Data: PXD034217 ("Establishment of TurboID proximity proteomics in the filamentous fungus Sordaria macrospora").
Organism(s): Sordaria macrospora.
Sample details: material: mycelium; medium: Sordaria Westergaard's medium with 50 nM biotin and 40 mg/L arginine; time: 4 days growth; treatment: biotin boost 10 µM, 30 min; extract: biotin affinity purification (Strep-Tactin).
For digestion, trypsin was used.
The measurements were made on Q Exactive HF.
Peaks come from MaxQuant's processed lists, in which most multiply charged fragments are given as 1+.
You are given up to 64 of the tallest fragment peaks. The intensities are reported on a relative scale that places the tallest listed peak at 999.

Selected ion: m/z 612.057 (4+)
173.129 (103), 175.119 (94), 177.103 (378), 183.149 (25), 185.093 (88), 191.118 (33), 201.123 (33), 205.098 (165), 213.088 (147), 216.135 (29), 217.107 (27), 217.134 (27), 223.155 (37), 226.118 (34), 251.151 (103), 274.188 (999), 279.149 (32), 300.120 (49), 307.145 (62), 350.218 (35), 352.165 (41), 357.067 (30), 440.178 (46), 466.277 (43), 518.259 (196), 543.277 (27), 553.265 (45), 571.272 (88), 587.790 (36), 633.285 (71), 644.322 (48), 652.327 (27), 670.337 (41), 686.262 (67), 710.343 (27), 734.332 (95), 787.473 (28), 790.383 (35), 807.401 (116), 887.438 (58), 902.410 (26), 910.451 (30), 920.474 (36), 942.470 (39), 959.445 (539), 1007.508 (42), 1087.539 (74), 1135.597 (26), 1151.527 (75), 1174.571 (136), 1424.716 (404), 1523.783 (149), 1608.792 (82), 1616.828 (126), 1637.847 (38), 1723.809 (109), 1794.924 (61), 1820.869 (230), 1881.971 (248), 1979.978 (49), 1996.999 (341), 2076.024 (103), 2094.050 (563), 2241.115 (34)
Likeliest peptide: GFFPDSGTLVHLSKPQTN[Deamidated]EDVR (0.99)
PTMs: deamidation on N18
Molecular formula: C108H165N29O36
Theoretical neutral mass: 2444.1972 Da
Backbone bonds with an ion: 15 of 21
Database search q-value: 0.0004
From protein: Uncharacterized protein (SMACR_01282, A0A8S8ZXI4)
Residues: 402-423
Fragment assignments:
173.129 (103) internal-LS-CO, 175.119 (94) y1+, 177.103 (378) a2+, 183.149 (25) unassigned, 185.093 (88) internal-PD-CO, 191.118 (33) unassigned, 201.123 (33) internal-LS, 205.098 (165) b2+, 213.088 (147) internal-PD, 216.135 (29) internal-SK, 217.107 (27) unassigned, 217.134 (27) unassigned, 223.155 (37) internal-HL-CO, 226.118 (34) internal-PQ, 251.151 (103) internal-HL, 274.188 (999) y2+, 279.149 (32) unassigned, 300.120 (49) internal-PDS, 307.145 (62) unassigned, 350.218 (35) internal-LVH, 352.165 (41) b3+, 357.067 (30) unassigned, 440.178 (46) unassigned, 466.277 (43) internal-HLSK, 518.259 (196) y4+, 543.277 (27) unassigned, 553.265 (45) unassigned, 571.272 (88) internal-PDSGTL, 587.790 (36) y10++, 633.285 (71) y5+, 644.322 (48) unassigned, 652.327 (27) unassigned, 670.337 (41) unassigned, 686.262 (67) internal-PQTN[Deamidated]ED, 710.343 (27) unassigned, 734.332 (95) y6+, 787.473 (28) unassigned, 790.383 (35) unassigned, 807.401 (116) unassigned, 887.438 (58) unassigned, 902.410 (26) unassigned, 910.451 (30) unassigned, 920.474 (36) unassigned, 942.470 (39) unassigned, 959.445 (539) y8+, 1007.508 (42) unassigned, 1087.539 (74) y9+, 1135.597 (26) unassigned, 1151.527 (75) unassigned, 1174.571 (136) y10+, 1424.716 (404) y12+, 1523.783 (149) y13+, 1608.792 (82) unassigned, 1616.828 (126) unassigned, 1637.847 (38) unassigned, 1723.809 (109) unassigned, 1794.924 (61) y16+, 1820.869 (230) unassigned, 1881.971 (248) y17+, 1979.978 (49) y18-NH3+, 1996.999 (341) y18+, 2076.024 (103) y19-H2O+, 2094.050 (563) y19+, 2241.115 (34) y20+